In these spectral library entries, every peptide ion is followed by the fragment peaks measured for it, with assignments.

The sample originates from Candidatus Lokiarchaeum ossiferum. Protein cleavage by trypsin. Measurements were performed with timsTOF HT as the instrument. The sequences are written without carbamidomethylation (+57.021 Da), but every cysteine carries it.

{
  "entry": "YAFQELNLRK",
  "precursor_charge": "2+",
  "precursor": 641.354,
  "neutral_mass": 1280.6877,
  "peaks": [[235.083, 25], [259.108, 12], [261.117, 18], [300.161, 13], [302.124, 29], [314.162, 26], [345.209, 24], [347.174, 21], [373.133, 33], [393.181, 20], [399.206, 16], [416.227, 21], [416.301, 40, "y3"], [432.251, 27], [437.759, 18], [442.259, 25, "y7-NH3^2+"], [450.768, 11, "y7^2+"], [451.250, 37], [468.268, 22], [475.181, 13], [482.240, 14, "a4"], [490.281, 20], [510.228, 13, "b4"], [516.271, 11], [516.338, 21], [519.246, 14], [524.302, 60, "y8^2+"], [525.798, 24], [527.780, 23], [529.226, 21], [530.223, 12], [530.336, 37, "y4"], [530.350, 11], [536.313, 21], [541.990, 17], [551.307, 18, "y9-NH3^2+"], [555.269, 14], [560.319, 33], [568.265, 16], [569.239, 20], [588.766, 13], [601.756, 19], [608.340, 43], [608.361, 11], [612.263, 12], [619.801, 13], [620.860, 12], [623.838, 28], [632.848, 15, "precursor-NH3^2+"], [632.857, 34], [633.334, 29], [635.373, 20], [639.279, 14, "b5"], [643.402, 16], [643.422, 16, "y5"], [643.432, 61], [659.399, 18], [685.366, 14], [686.351, 13], [694.382, 17], [700.404, 19], [700.428, 31], [700.443, 19], [713.375, 17], [721.429, 31], [724.357, 13], [754.463, 14, "y6-H2O"], [756.399, 17], [762.446, 11], [764.414, 20], [772.462, 100, "y6"], [773.485, 52], [774.467, 19], [783.444, 12], [812.395, 12], [829.458, 13], [829.473, 27], [834.518, 15], [858.439, 15], [859.458, 14], [865.488, 15], [867.493, 13], [900.507, 25], [900.523, 97, "y7"], [901.542, 11], [904.431, 15], [911.491, 12], [968.445, 12], [976.543, 13], [991.527, 12], [1013.554, 11], [1035.476, 11], [1047.582, 55, "y8"], [1047.614, 37], [1048.601, 21], [1055.534, 13], [1072.560, 17], [1081.516, 14], [1116.515, 12], [1131.599, 14]]
}
ID confidence: 0.99

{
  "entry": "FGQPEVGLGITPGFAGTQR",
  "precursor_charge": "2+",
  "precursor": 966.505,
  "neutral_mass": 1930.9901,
  "peaks": [[270.144, 7], [321.120, 6], [414.188, 6], [420.231, 6], [430.222, 8], [496.734, 6], [515.221, 8], [532.289, 10, "y5"], [535.803, 7], [559.249, 12, "b5"], [560.259, 8], [612.312, 7], [619.818, 7], [620.789, 9], [630.319, 10, "a6"], [630.329, 7], [643.349, 6], [658.310, 42, "b6"], [658.333, 15], [659.852, 7], [660.335, 6], [707.346, 6], [723.730, 9], [740.410, 6], [740.960, 7], [767.414, 6], [768.422, 7], [783.356, 7], [790.368, 9], [792.673, 14], [794.396, 7], [800.427, 100, "y16^2+"], [800.947, 17], [802.909, 8], [820.246, 8], [828.403, 16], [828.417, 20, "b8"], [828.435, 14], [828.449, 8], [831.447, 12], [833.411, 14], [833.428, 84, "y8"], [834.442, 10], [837.944, 5], [845.382, 7], [848.876, 9], [851.361, 6], [855.435, 8, "y17-H2O^2+"], [862.478, 7], [864.466, 15, "y17^2+"], [894.931, 7], [898.388, 6], [901.883, 10], [915.437, 10], [916.181, 8], [922.189, 8], [926.783, 8], [930.430, 7], [934.474, 68, "y9"], [942.106, 7], [943.960, 9], [953.429, 6], [957.424, 6], [957.506, 7, "precursor-H2O^2+"], [957.991, 7, "precursor-NH3^2+"], [959.524, 9], [963.434, 6], [968.234, 7], [982.530, 6], [998.129, 10], [998.528, 20, "b10"], [1047.557, 25, "y10"], [1065.354, 7], [1078.042, 9], [1088.023, 8], [1094.537, 6], [1097.032, 7], [1097.811, 7], [1100.569, 9], [1100.601, 7], [1104.578, 44, "y11"], [1104.852, 8], [1110.135, 13], [1119.555, 8], [1125.531, 5], [1132.156, 9], [1136.447, 6], [1170.548, 6], [1208.656, 6], [1222.940, 6], [1235.067, 9], [1274.689, 6, "y13"], [1275.679, 12], [1275.698, 9, "y13 iso1"], [1314.622, 6], [1323.713, 9], [1387.588, 5], [1399.723, 6], [1405.927, 9], [1599.869, 8, "y16"]]
}
ID confidence: 0.99

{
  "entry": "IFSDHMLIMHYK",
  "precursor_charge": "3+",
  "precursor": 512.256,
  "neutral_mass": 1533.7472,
  "peaks": [[205.100, 5], [228.115, 5], [310.174, 30, "y2"], [322.117, 8, "int. SDH-H2O"], [340.118, 6], [340.125, 15, "int. SDH"], [352.663, 7], [362.200, 5], [382.191, 11, "int. HML"], [383.190, 12], [412.194, 5], [429.222, 5, "y3-H2O"], [429.230, 5], [435.194, 6], [447.232, 13, "y3"], [447.243, 11], [447.287, 5], [448.227, 5], [459.187, 5], [459.203, 25], [469.180, 7], [471.165, 21, "int. SDHM"], [471.176, 8], [472.728, 10], [474.203, 6], [475.265, 6], [476.194, 7], [483.223, 9], [487.198, 8], [487.211, 5], [497.273, 6], [500.212, 6], [534.769, 5], [536.776, 40, "y8^2+"], [542.760, 9], [543.273, 7], [550.752, 10], [556.760, 6], [557.252, 7], [562.974, 5], [564.750, 9], [566.235, 10], [569.066, 6], [578.274, 43, "y4"], [579.208, 6], [579.269, 6], [582.268, 5, "b5-H2O"], [584.243, 6], [584.253, 10], [590.242, 6], [594.289, 15, "y9^2+"], [594.785, 15, "y9^2+ iso1"], [595.275, 5], [600.281, 5, "b5"], [610.308, 5], [613.292, 6, "b10^2+"], [618.233, 13], [627.325, 6], [628.352, 5], [629.788, 5], [637.805, 75, "y10^2+"], [638.294, 12], [638.786, 6], [640.826, 5], [641.837, 6], [642.321, 6], [643.298, 5], [647.293, 6], [648.285, 5], [658.338, 8], [681.297, 5], [691.359, 28, "y5"], [697.335, 25], [702.322, 6], [702.334, 15, "y11-H2O^2+"], [702.348, 6], [703.318, 12], [703.837, 5], [711.308, 6], [711.342, 100, "y11^2+"], [715.283, 6], [731.318, 22, "b6"], [732.307, 6], [733.323, 7], [752.377, 5], [774.846, 5], [804.444, 66, "y6"], [805.458, 11], [806.448, 5], [816.386, 6], [828.375, 10], [828.388, 8], [829.351, 5], [844.394, 6, "b7"], [844.411, 13], [935.488, 65, "y7"], [965.440, 5], [975.446, 35], [1088.528, 6, "b9"], [1113.504, 7]]
}
ID confidence: 0.99